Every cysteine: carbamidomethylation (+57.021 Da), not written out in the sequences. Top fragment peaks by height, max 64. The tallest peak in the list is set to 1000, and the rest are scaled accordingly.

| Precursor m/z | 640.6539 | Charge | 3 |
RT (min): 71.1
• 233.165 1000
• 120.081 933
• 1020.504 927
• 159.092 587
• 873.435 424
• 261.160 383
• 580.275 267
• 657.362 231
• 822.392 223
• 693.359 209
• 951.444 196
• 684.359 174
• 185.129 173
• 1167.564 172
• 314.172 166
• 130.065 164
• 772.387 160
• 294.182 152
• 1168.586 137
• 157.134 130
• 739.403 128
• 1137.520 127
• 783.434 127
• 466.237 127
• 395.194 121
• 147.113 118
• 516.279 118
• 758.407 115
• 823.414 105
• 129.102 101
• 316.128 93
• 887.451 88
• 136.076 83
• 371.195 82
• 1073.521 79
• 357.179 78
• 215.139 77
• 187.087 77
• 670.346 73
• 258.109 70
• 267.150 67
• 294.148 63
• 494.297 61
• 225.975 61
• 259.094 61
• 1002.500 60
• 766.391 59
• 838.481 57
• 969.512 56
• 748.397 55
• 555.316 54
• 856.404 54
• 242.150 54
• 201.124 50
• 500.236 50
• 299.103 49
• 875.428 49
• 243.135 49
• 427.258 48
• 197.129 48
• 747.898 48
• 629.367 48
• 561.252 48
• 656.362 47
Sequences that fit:
* LAEIQEVWEELNATM(ox)K (almost certain)
Elemental formula: C84H134N20O29S; Monoisotopic mass: 1918.9346 Da; Error: +2.7 ppm; Explained intensity: 38%; Bonds covered: 14 of 15; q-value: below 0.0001; Order taken from the database: L1-A2
Assignments:
ion	m/z
imm. W	159.09
y5	580.28
y7	822.39
y6	693.36
y8	951.44
b6	684.36
b2	185.13
b3	314.17
a2	157.13
y9	1137.52
b7	783.43
y4	466.24
y3	395.19
y1	147.11
y5-64	516.28
y7-64	758.41
y1-18	129.10
y8-64	887.45
int(EIQ)	371.20
y9-64	1073.52
int(QEV)	357.18
y2	294.15
b7-17	766.39
b8	969.51
b5	555.32
int(EIQE)	500.24
b4	427.26
y6-64	629.37
a6	656.36
Probable co-eluting peptide: LFFTDYSLFK [z=2] - b2 261.16, y2 294.18, y4 494.30, y5 657.36, y6 772.39, y7 873.44, y8 1020.50

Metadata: Taxon: Scophthalmus maximus. Conditions of this sample: material: liver lipid droplets; time: 48 hours post-injection; treatment: PBS injection (control). Enzyme used for proteolysis: trypsin. Fragmentation by HCD; spectra measured on Q Exactive HF.